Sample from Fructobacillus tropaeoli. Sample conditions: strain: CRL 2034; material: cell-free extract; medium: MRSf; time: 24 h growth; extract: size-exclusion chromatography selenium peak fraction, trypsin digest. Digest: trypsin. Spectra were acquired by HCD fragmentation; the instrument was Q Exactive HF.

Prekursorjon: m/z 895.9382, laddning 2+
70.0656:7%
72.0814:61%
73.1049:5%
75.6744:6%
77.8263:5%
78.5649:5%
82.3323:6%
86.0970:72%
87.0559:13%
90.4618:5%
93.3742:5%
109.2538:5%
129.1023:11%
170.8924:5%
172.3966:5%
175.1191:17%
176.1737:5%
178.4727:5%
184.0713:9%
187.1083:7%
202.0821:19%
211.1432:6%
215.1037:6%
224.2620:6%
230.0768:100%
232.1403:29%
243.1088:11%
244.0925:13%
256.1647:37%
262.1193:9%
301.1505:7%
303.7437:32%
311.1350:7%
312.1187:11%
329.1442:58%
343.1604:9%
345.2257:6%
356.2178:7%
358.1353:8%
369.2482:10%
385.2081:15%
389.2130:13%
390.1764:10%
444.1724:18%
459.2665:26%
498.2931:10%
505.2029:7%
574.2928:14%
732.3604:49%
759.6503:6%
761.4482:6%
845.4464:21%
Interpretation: NDVDQNFILGTDNLGR
Certainty: firm
Other candidates: none found
Calculated mass: 1789.8595 Da
Intensity explained: 72%
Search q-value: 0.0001
Protein match: Dipeptide/oligopeptide/nickel ABC transporter permease (FTRO_0080160, A0A3F3H2W5)
Observed mass: 1789.862 Da
Order taken from the database: N1-D2, Q5-I8, G10-T11
Peak assignments:
175.1191 y1 +R
232.1403 y2 +G
345.2257 y3 +L
459.2665 y4 +N
574.2928 y5 +D
732.3604 y7 +GT
845.4464 y8 +L
230.0768 b2 +ND
329.1442 b3 +V
444.1724 b4 +D
311.1350 b3-H2O
312.1187 b3-NH3
87.0559 a1
202.0821 a2
301.1505 a3
187.1083 int(DV-CO)
215.1037 int(DV)
243.1088 int(QN)
244.0925 int(DQ)
262.1193 int(NF)
343.1604 int(VDQ)
358.1353 int(DQN)
390.1764 int(QNF)
505.2029 int(DQNF)
72.0814 imm V
86.0970 imm L/I